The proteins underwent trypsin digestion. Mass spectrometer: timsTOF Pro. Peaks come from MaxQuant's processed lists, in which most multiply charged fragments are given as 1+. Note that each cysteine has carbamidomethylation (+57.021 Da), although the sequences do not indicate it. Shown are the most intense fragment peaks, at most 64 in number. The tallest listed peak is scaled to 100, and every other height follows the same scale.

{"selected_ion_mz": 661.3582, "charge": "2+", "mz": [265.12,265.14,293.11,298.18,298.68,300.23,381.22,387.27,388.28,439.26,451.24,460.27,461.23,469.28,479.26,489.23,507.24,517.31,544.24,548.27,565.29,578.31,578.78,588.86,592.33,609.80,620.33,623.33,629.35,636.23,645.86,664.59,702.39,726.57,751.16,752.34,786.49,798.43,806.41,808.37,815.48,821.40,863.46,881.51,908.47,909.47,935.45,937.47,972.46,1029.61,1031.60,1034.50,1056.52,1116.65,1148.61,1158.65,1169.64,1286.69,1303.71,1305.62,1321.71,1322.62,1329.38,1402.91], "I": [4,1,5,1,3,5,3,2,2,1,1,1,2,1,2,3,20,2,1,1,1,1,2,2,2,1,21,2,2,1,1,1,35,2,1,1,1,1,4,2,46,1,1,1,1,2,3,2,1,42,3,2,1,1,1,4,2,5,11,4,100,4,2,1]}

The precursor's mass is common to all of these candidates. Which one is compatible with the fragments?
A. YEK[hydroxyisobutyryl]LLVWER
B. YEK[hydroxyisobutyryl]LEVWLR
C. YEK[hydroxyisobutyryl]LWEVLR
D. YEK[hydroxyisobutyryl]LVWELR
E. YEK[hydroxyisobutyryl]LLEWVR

Choice C (YEK[hydroxyisobutyryl]LWEVLR).

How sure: 0.90
Labelled peaks:
* 387.27 = y3
* 702.39 = y5
* 815.48 = y6
* 1029.61 = y7
* 1158.65 = y8
* 293.11 = b2
* 507.24 = b3
* 620.33 = b4
* 806.41 = b5
* 935.45 = b6
* 489.23 = b3-H2O
* 265.12 = a2
* 592.33 = a4
* 1321.71 = prec